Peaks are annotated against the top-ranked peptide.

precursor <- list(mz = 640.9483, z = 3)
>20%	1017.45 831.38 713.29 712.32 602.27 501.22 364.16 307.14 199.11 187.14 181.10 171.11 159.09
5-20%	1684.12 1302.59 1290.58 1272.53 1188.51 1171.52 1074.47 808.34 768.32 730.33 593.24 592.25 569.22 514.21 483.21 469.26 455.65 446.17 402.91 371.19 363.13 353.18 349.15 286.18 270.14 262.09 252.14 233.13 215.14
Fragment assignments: 307.14 y2, 364.16 y3, 501.22 y4, 602.27 y5, 730.33 y6, 831.38 y7, 1017.45 y8, 1074.47 y9, 1188.51 y10, 199.11 b2, 270.14 b3, 371.19 b4, 483.21 y4-H2O, 712.32 y6-H2O, 713.29 y6-NH3, 1272.53 y11-NH3, 181.10 b2-H2O, 252.14 b3-H2O, 353.18 b4-H2O, 171.11 a2, 262.09 internal-TC[+57.0215], 363.13 internal-TC[+57.0215]T, 159.09 imm. W
Proposed peptides:
1. PTATC[+57.0215]TTNGWTQTHGC[+57.0215]K (99%)
Molecular formula: C78H121N25O28S2
Monoisotopic mass: 1919.8254 Da
Bonds covered: 12 of 16
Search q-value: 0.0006
Order not fixed by the main ion series: P1-T2, C5-T7, C16-K17

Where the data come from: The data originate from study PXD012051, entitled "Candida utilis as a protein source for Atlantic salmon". Sample organism: Salmo salar. Recorded for this sample: material: blood plasma. The enzyme used for digestion was trypsin. The mass spectrometer was Q Exactive.